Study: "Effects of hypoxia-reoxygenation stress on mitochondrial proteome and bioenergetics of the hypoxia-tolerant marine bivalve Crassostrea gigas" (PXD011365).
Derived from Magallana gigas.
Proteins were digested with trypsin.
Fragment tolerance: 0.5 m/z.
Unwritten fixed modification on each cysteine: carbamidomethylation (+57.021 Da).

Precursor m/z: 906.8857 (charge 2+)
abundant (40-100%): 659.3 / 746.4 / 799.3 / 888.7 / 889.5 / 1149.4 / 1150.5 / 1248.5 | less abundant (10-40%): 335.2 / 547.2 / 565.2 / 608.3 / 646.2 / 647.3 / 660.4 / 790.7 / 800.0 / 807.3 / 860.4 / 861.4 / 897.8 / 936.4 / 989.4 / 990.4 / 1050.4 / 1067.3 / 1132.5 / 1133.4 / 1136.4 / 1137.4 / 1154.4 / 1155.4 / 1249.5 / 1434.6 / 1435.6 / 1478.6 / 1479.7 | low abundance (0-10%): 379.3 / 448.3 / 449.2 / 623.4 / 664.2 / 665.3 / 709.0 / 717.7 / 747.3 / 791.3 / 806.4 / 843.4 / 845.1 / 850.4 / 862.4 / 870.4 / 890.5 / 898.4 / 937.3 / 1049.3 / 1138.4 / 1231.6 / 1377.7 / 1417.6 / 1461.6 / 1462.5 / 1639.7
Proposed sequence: NTYGEVCENSPNICR
Chance of being right: 0.99
Mods: only the fixed ones
Formula: C72H113N23O28S2
Mass error: +0.1 ppm
Share of listed intensity explained: 78%
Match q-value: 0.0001
Protein: Fibropellin-1 (CGI_10027449, K1QDS6)
Observed mass: 1811.757 Da
Identified fragments: y2 = 335.2, b3 = 379.3, y3 = 448.3, b5-H2O = 547.2, b5 = 565.2, b6-H2O = 646.2, b6-NH3 = 647.3, y5 = 659.3, y5 iso1 = 660.4, b6 = 664.2, y12-H2O 2+ = 709.0, y12 2+ = 717.7, y6 = 746.4, y6 iso1 = 747.3, y13 2+ = 799.3, b7-H2O = 806.4, b7-NH3 = 807.3, y7-NH3 = 843.4, y7 = 860.4, y7 iso1 = 861.4, p-H2O 2+ = 897.8, b8-NH3 = 936.4, b8-NH3 iso1 = 937.3, y8 = 989.4, y8 iso1 = 990.4, b9-H2O = 1049.3, b9-NH3 = 1050.4, b9 = 1067.3, y9-NH3 = 1132.5, y9-NH3 iso1 = 1133.4, b10-H2O = 1136.4, b10-NH3 = 1137.4, b10-NH3 iso1 = 1138.4, y9 = 1149.4, y9 iso1 = 1150.5, b10 = 1154.4, b10 iso1 = 1155.4, y10-NH3 = 1231.6, y10 = 1248.5, y10 iso1 = 1249.5, y11 = 1377.7, y12-NH3 = 1417.6, y12 = 1434.6, y12 iso1 = 1435.6, b13-NH3 = 1461.6, b13-NH3 iso1 = 1462.5, b13 = 1478.6, b13 iso1 = 1479.7